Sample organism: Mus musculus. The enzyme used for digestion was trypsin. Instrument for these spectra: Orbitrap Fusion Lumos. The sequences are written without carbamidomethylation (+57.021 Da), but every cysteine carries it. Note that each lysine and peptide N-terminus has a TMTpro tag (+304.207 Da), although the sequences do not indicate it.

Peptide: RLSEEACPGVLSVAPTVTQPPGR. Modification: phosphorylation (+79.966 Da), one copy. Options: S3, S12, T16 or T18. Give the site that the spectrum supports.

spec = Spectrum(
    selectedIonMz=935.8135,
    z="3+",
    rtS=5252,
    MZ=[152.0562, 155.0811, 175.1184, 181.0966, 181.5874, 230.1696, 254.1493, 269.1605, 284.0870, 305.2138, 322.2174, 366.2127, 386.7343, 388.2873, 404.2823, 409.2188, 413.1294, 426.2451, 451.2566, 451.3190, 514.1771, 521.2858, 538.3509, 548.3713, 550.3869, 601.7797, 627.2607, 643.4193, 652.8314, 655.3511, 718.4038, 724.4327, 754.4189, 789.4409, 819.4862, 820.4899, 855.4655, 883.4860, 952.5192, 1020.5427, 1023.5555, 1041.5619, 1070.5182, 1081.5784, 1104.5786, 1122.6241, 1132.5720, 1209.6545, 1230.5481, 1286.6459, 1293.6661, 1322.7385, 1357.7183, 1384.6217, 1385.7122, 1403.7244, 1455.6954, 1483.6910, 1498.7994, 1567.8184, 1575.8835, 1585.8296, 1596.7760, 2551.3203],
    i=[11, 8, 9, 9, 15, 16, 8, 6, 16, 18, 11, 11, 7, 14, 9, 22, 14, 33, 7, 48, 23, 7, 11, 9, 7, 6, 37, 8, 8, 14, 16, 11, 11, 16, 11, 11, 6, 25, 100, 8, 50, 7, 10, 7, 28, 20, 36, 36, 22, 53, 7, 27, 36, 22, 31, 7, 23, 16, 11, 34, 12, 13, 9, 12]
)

On the basis of y12 at 1209.6545, y13 at 1322.7385 and b9 at 1384.6217, the site that fits is S3, not S12. There is a fit between y9 at 952.5192, y10 at 1023.5555 and y12 at 1209.6545 and S3, and none between y9 at 952.5192, y10 at 1023.5555 and y12 at 1209.6545 and T16. The ions y9 at 952.5192, y10 at 1023.5555 and y12 at 1209.6545 fit S3 and not T18. The peptide is RLS(+79.97)EEACPGVLSVAPTVTQPPGR; the site is S3.

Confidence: almost certain, 99%
Peak identities:
155.0811 → int(PG)
175.1184 → y1
254.1493 → int(PGV)
305.2138 → cleaved tag
322.2174 → b3-H3PO4^2
386.7343 → b4-H3PO4^2
409.2188 → y4-NH3
426.2451 → y4
451.2566 → b5-H3PO4^2
643.4193 → b3-H3PO4
655.3511 → y6
754.4189 → y7
855.4655 → y8
952.5192 → y9
1023.5555 → y10
1070.5182 → b6
1122.6241 → y11
1132.5720 → b7-H3PO4
1209.6545 → y12
1230.5481 → b7
1286.6459 → b9-H3PO4
1322.7385 → y13
1384.6217 → b9
1385.7122 → b10-H3PO4
1455.6954 → a10
1483.6910 → b10
1498.7994 → b11-H3PO4
1575.8835 → y16
1585.8296 → b12-H3PO4
1596.7760 → b11